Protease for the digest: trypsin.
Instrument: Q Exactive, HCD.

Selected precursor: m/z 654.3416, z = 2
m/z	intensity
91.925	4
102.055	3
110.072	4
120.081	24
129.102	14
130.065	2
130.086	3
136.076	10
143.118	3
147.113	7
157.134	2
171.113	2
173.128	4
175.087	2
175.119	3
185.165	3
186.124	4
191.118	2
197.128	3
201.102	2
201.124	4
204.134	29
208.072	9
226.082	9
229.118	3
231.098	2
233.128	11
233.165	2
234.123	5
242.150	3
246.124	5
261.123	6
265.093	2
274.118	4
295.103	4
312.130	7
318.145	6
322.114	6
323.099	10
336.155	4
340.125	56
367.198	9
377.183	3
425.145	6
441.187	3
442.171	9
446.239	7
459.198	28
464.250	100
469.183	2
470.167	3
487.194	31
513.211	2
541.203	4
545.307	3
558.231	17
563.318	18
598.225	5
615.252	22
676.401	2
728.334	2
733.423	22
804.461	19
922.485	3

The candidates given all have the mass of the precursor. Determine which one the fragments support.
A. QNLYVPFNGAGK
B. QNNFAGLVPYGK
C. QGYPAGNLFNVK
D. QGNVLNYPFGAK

B, sequence QNNFAGLVPYGK. Tally of matched b and y ions: 3 for A, 8 for B, 1 for C and 1 for D.

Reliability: 0.99
Interpreted peaks: 120.08: immonium F; 129.10: y1-18; 130.09: y1-17; 136.08: immonium Y; 143.12: internal-GL-28; 147.11: y1; 171.11: internal-GL; 186.12: y2-18; 197.13: internal-VP; 204.13: y2; 226.08: b2-17; 233.13: internal-PY-28; 242.15: internal-AGL; 261.12: internal-PY; 318.15: internal-PYG; 340.13: b3-17; 367.20: y3; 446.24: y4-18; 464.25: y4; 487.19: b4-17; 558.23: b5-17; 563.32: y5; 615.25: b6-17; 676.40: y6; 728.33: b7-17; 733.42: y7; 804.46: y8